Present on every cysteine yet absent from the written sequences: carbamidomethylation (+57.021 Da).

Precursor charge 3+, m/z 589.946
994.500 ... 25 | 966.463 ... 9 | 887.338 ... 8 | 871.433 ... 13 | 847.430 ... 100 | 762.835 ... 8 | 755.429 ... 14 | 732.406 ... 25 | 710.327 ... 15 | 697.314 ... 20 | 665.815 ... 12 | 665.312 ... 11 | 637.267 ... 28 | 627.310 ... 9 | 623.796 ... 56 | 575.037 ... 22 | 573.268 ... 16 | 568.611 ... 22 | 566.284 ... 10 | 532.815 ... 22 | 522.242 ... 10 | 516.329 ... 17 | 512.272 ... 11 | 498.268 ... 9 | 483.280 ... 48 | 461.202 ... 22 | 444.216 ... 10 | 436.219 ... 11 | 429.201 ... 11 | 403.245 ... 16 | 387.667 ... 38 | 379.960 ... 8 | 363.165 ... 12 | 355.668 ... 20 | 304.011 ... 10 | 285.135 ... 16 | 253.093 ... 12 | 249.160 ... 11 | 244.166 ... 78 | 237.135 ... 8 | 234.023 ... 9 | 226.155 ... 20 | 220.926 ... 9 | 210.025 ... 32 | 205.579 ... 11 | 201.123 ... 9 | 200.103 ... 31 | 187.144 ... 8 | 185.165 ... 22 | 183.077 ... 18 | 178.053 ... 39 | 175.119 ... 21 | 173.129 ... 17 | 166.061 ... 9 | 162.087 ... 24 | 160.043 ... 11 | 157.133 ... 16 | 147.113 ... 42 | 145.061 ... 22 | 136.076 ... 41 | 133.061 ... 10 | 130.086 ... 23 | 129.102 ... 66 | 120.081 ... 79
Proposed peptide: RVFITDDFHDM[Oxidation]MPK - 90% or RVFITDDFHDMM[Oxidation]PK - 10%
These differ only in where the modification sits.
Modifications: oxidation on M11
Calculated monoisotopic mass: 1766.8120 Da
Matched intensity: 56%
Backbone bonds with an ion: 10 of 13
Taxon: Homo sapiens
Assignments for the leading candidate: 147.113 -> y1 | 244.166 -> y2 | 522.242 -> y4 | 637.267 -> y5 | 387.667 -> y6++ | 461.202 -> y7++ | 403.245 -> b3 | 516.329 -> b4 | 732.406 -> b6 | 847.430 -> b7 | 994.500 -> b8 | 566.284 -> b9++ | 623.796 -> b10++ | 697.314 -> b11++ | 762.835 -> b12++ | 129.102 -> y1-H2O | 130.086 -> y1-NH3 | 226.155 -> y2-H2O | 573.268 -> y5-CH4SO | 710.327 -> y6-CH4SO | 355.668 -> y6-CH4SO++ | 429.201 -> y7-CH4SO++ | 120.081 -> b2-NH3++ | 568.611 -> precursor-CH4SO+++ | 253.093 -> int. HD | 285.135 -> int. FH

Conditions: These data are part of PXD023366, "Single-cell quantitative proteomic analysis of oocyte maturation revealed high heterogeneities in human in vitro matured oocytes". The specimen is from Homo sapiens. Sample details: material: oocyte (single cell); time: metaphase II; treatment: in vivo maturation. Protease used: trypsin. Instrument = Q Exactive HF; fragmentation = HCD.